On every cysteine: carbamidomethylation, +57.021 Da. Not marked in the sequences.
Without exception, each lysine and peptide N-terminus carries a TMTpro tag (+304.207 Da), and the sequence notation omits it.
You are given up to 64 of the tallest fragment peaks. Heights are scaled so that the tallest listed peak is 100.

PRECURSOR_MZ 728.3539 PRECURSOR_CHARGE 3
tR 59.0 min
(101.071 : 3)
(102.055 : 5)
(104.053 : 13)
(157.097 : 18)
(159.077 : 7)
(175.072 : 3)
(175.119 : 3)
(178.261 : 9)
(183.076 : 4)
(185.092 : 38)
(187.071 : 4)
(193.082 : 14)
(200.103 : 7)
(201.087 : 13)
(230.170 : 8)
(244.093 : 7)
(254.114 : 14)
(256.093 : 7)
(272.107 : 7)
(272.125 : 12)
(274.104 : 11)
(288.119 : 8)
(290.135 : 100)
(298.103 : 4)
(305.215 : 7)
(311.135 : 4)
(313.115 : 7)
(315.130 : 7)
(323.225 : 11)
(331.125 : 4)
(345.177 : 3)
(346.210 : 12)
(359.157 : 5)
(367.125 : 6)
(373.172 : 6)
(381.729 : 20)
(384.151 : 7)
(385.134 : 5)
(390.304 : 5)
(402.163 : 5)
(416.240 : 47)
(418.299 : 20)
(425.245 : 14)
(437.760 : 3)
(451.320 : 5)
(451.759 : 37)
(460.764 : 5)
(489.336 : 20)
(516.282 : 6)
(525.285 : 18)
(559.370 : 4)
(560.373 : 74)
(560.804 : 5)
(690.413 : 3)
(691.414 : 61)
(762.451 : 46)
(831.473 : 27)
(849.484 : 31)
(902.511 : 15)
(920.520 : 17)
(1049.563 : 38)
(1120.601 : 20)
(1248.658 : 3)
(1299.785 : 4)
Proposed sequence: IAAMASAEAQDSAVSGEPSS
Confidence: confident, 99%
Mods: only the fixed ones; Monoisotopic mass: 2182.0384 Da; Error: +0.7 ppm; Matched intensity: 73%; Bond coverage: 12 of 19; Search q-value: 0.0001; Protein's organism: Mus musculus; Order not shown by the fragments: D11-E17
Ion assignments: 193.082 [y2], 290.135 [y3], 418.299 [b1], 489.336 [b2], 560.373 [b3], 691.414 [b4], 762.451 [b5], 849.484 [b6], 920.520 [b7], 1049.563 [b8], 1120.601 [b9], 1248.658 [b10], 175.072 [y2-H2O], 272.125 [y3-H2O], 831.473 [b6-H2O], 902.511 [b7-H2O], 390.304 [a1], 157.097 [int(PS-CO)], 159.077 [int(AS)], 183.076 [int(AE-H2O)], 185.092 [int(PS)], 187.071 [int(GE)], 200.103 [int(AQ)], 201.087 [int(AE)], 244.093 [int(QD)], 256.093 [int(DSA-H2O)], 274.104 [int(DSA)], 288.119 [int(SAE)], 313.115 [int(QDS-H2O)], 315.130 [int(AQD)], 331.125 [int(QDS)], 345.177 [int(SAVS)], 359.157 [int(ASAE)], 373.172 [int(DSAV)], 402.163 [int(AQDS)], 101.071 [Q immonium], 102.055 [E immonium], 104.053 [M immonium], 305.215 [tag ion]

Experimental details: This one is from Mus musculus. Experimental condition: material: heart. Proteins were subjected to digestion with trypsin. Acquisition: HCD on Orbitrap Fusion Lumos.